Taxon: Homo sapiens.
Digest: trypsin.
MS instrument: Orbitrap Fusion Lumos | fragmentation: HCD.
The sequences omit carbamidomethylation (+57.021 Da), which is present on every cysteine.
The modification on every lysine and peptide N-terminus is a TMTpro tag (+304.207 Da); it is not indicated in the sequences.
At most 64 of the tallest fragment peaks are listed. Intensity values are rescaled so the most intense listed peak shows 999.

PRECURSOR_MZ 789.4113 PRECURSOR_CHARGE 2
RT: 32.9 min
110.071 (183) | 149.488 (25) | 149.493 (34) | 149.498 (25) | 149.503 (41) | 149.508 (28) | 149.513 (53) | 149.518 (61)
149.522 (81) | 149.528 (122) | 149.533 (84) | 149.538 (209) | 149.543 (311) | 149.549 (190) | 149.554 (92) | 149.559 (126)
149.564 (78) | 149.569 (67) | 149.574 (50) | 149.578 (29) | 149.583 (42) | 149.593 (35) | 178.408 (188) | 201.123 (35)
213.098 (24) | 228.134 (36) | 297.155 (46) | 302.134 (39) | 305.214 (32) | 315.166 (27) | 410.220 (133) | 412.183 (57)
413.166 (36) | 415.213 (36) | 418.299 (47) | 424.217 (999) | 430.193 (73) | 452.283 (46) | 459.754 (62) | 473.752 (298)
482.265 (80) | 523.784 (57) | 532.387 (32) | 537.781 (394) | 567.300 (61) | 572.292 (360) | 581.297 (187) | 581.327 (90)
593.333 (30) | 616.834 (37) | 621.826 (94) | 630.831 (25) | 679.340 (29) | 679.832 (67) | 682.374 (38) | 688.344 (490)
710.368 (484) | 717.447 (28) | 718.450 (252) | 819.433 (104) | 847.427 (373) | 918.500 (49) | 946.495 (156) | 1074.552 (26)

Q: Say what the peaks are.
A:
688.34	b9++
710.37	b3
537.78	b6++
847.43	b4
572.29	b7-H2O++
473.75	b5++
581.30	b7++
110.07	H immonium
946.50	b5
819.43	a4
621.83	b8-H2O++
581.33	b2
430.19	internal QSVD
679.83	b9-NH3++
918.50	a5
297.16	internal VQS-H2O
452.28	b1
302.13	internal SVD
682.37	a3
228.13	internal VQ
305.21	whole tag
679.34	b9-H2O++
315.17	internal VQS
1074.55	b6
630.83	b8++

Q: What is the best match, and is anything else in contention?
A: FEEHVQSVDIA - 0.99

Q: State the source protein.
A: Elongation factor 1-delta (EEF1D, P29692), residues 266 to 276.

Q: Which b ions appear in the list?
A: b1, b2, b3, b4, b5, b6, b7, b8 and b9.

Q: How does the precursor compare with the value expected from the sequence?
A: The m/z calculates to 789.4102, so the error is +1.4 ppm.

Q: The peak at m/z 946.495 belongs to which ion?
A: Ion: b5. m/z: 946.495. Corresponds to the first 5 residues (FEEHV), charge 1+.